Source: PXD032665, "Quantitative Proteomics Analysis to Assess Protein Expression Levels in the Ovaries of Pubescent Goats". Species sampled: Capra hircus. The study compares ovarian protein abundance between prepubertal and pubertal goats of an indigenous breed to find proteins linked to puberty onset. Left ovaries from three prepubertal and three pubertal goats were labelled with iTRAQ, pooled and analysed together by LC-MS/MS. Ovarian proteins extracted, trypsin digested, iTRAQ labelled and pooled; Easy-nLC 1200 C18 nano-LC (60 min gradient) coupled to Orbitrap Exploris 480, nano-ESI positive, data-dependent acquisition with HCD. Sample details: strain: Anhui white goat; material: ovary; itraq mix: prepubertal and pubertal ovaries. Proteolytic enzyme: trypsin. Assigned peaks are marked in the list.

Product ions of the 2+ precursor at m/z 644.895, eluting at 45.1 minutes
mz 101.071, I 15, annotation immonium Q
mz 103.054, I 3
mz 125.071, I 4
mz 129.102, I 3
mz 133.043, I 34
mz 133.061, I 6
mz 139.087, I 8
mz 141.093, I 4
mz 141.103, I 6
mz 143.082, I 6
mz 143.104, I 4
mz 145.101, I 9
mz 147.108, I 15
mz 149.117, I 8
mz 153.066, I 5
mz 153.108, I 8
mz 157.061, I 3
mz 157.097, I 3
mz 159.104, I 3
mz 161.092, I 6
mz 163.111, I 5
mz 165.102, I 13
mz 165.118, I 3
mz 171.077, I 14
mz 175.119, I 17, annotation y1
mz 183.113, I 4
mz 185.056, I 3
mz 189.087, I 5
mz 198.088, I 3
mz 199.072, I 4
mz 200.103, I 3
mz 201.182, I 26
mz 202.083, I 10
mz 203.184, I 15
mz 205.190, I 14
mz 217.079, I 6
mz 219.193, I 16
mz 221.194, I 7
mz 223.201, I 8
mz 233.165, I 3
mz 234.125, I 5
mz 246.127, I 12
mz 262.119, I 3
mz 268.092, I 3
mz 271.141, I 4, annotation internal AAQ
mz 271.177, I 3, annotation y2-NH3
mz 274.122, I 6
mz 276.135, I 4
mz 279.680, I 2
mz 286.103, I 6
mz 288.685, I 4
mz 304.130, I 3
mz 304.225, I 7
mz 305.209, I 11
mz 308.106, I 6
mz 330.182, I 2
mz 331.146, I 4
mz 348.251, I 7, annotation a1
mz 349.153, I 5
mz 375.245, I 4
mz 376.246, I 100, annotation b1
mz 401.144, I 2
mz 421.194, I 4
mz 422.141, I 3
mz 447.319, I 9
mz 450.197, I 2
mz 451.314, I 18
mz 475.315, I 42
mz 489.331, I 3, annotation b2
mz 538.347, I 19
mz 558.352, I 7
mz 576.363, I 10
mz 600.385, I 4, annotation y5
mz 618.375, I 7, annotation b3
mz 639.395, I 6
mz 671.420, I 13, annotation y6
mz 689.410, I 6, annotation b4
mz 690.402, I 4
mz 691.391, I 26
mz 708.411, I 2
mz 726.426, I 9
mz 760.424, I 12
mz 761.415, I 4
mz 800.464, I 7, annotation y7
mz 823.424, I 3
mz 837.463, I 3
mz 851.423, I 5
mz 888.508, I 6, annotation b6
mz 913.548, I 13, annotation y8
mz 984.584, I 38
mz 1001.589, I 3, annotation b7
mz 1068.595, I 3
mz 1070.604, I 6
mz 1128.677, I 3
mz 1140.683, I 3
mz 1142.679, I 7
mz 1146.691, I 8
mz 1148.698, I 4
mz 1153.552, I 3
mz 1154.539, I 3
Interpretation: [+304.2054]-ALEAAQLIR (confidence 0.99)
Mods: an iTRAQ 8-plex tag on the N-terminus | Elemental formula: C50[13C]7H101N16[15N]O16 | Theoretical neutral mass: 1287.7817 Da | Cleavages seen: 7 of 8 | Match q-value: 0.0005 | Neutral mass: 1287.775 Da | Residues whose order the peaks leave open: A5-Q6
Looks chimeric with: [+304.2054]-AVTDC[+57.0215]TSNFC[+57.0215]LFQSTSK[+304.2054] (4+, m/z 644.32): y1 451.314, b2 475.315, y2 538.347, b3 576.363, y3 639.395, b4 691.391, y4 726.426, b5 851.423, b8 1153.552